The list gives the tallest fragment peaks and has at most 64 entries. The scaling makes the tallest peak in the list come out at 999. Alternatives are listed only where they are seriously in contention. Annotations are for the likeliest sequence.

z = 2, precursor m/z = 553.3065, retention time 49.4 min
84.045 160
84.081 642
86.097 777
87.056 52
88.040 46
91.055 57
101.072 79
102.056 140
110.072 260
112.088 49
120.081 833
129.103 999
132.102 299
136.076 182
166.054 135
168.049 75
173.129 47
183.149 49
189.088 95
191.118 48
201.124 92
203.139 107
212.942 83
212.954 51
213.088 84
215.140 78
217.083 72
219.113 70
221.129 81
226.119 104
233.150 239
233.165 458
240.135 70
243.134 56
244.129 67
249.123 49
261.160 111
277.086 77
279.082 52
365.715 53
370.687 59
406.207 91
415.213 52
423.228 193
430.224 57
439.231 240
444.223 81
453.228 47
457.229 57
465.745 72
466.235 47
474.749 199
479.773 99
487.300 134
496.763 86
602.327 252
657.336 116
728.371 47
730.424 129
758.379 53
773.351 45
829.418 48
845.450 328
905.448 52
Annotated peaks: {"y(1)+ +L": 132.102, "y(4)+ +AQR": 487.300, "y(5)+ +D": 602.327, "y(6)+ +K": 730.424, "y(6)++": 365.715, "y(7)+ +D": 845.450, "y(7)++": 423.228, "y(8)++ +L": 479.773, "b(2)+ +FL": 261.160, "b(4)-NH3++": 244.129, "a(2)+": 233.165, "Imm-Q-NH3": 84.045, "Imm-K-NH3": 84.081, "Imm-L/I": 86.097, "Imm-D": 88.040, "Imm-Q": 101.072, "Imm-R-NH3": 112.088, "Imm-F": 120.081}
First choice: FLDKDAQRL (almost certain)
Modified residues: none | Precursor error: +5.1 ppm | Matched intensity: 49% | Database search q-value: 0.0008 | Precursor neutral mass: 1104.598 Da

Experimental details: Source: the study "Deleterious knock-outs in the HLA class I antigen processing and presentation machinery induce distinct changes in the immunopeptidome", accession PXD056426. Sample source (organism): Homo sapiens. Sample details: strain: HAP1; material: cultured cells; extract: HLA class I immunopeptides (W6/32 immunoprecipitation). Undigested sample; no protease applied. How were the spectra acquired? On Q Exactive HF, using HCD.